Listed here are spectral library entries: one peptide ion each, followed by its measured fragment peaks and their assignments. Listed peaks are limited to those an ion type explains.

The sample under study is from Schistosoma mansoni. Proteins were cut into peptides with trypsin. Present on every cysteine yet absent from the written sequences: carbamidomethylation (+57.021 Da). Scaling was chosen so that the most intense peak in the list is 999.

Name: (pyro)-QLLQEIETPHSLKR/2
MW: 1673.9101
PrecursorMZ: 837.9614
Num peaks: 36
175.119 166 y(1)
197.129 29 a(2)
215.139 25 internal EI-28
225.124 42 b(2)
230.114 17 internal QE-28
235.119 15 internal PH
240.097 49 internal QE-18
242.150 241 internal LQ
243.134 18 internal EI
258.108 306 internal QE
303.214 68 y(2)
310.213 62 a(3)
338.207 254 b(3)
353.183 13 internal LQE-18
355.234 122 internal LLQ
371.192 166 internal LQE
416.298 61 y(3)
438.271 24 a(4)
466.266 262 b(4)
503.330 141 y(4)
563.329 30 internal PHSLK
578.281 29 b(5)-17
595.309 439 b(5)
640.389 51 y(5)
708.395 27 b(6)
720.417 39 y(6)-17
737.442 906 y(6)
949.519 119 y(8)-18
967.531 999 y(8)
1062.611 15 y(9)-18
1063.591 13 y(9)-17
1080.616 665 y(9)
1191.640 96 y(10)-18
1209.654 476 y(10)
1259.628 15 b(11)
1337.710 95 y(11)
Probability: 99%

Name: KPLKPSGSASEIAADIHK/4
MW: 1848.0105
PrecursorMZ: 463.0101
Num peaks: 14
129.102 999 y(1)-18
130.086 235 y(1)-17
147.113 316 y(1)
266.160 222 y(2)-18
284.171 425 y(2)
339.239 148 b(3)
397.256 202 y(3)
512.282 189 y(4)
583.319 400 y(5)
654.356 503 y(6)
935.529 267 b(10)-18
953.533 200 b(10)
1064.568 180 b(11)-18
1082.585 388 b(11)
Probability: 99%

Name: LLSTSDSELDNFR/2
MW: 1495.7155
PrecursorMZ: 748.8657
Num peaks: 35
120.081 65 Imm-F
158.093 14 y(1)-17
161.092 54 internal ST-28
171.076 65 internal ST-18
173.129 24 internal LS-28
175.119 113 y(1)
183.113 16 internal LS-18
189.087 67 internal ST
199.181 597 a(2)
201.123 41 internal LS
227.175 247 b(2)
229.119 18 internal LD
296.197 52 b(3)-18
314.207 46 b(3)
322.187 48 y(2)
343.161 11 internal LDN
391.146 19 internal STSD
397.245 11 b(4)-18
419.204 27 y(3)-17
436.230 305 y(3)
534.231 11 y(4)-17
551.257 155 y(4)
664.341 276 y(5)
793.381 132 y(6)
862.407 24 y(7)-18
880.415 580 y(7)
977.429 17 y(8)-18
978.413 14 y(8)-17
995.442 355 y(8)
1064.466 45 y(9)-18
1082.473 537 y(9)
1183.519 308 y(10)
1252.546 56 y(11)-18
1253.536 61 y(11)-17
1270.555 999 y(11)
Probability: 99%

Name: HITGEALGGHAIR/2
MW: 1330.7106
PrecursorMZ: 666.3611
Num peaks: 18
102.055 49 Imm-E
110.071 875 Imm-H
112.087 41 Imm-R-17
158.092 49 y(1)-17
175.119 282 y(1)
197.128 34 internal IT-18
215.139 41 internal IT
223.155 973 a(2)
251.149 438 b(2)
610.344 73 y(6)
723.440 39 y(7)
794.477 82 y(8)
923.498 36 y(9)
980.522 176 y(10)
1063.573 36 y(11)-18
1064.553 68 y(11)-17
1081.574 999 y(11)
1194.663 179 y(12)
Probability: 99%